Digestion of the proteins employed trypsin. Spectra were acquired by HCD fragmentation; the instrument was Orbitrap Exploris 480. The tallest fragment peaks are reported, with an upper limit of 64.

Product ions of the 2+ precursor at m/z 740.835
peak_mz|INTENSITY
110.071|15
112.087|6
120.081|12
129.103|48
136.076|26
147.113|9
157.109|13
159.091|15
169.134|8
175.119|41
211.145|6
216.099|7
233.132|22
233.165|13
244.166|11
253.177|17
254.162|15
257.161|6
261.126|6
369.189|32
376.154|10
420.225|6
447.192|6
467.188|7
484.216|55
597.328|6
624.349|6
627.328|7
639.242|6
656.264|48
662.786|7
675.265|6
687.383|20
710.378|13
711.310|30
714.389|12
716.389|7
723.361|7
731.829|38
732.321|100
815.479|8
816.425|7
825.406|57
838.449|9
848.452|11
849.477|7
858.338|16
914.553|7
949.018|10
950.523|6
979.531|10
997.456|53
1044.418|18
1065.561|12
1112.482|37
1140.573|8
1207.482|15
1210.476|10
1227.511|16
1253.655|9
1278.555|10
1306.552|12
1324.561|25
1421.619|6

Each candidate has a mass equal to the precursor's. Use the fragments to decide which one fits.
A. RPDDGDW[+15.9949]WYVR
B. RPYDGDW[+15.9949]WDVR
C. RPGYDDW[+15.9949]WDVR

Pick A, RPDDGDW[+15.9949]WYVR.

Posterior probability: 90%
Fragment assignments:
732.321,p-17^2
825.406,y(5)
484.216,b(4)
997.456,y(7)
656.264,b(6)
175.119,y(1)
731.829,p-18^2
1112.482,y(8)
369.189,b(3)
136.076,Y immonium
1324.561,y(10)
1044.418,b(8)
1227.511,y(9)
858.338,b(7)
254.162,b(2)
1207.482,b(9)
159.091,W immonium
157.109,y(1)-18
1306.552,b(10)
1210.476,y(9)-17
1278.555,a(10)
662.786,y(10)^2
467.188,b(4)-17
257.161,y(2)-17
639.242,b(6)-17
112.087,R-17 immonium
420.225,y(3)-17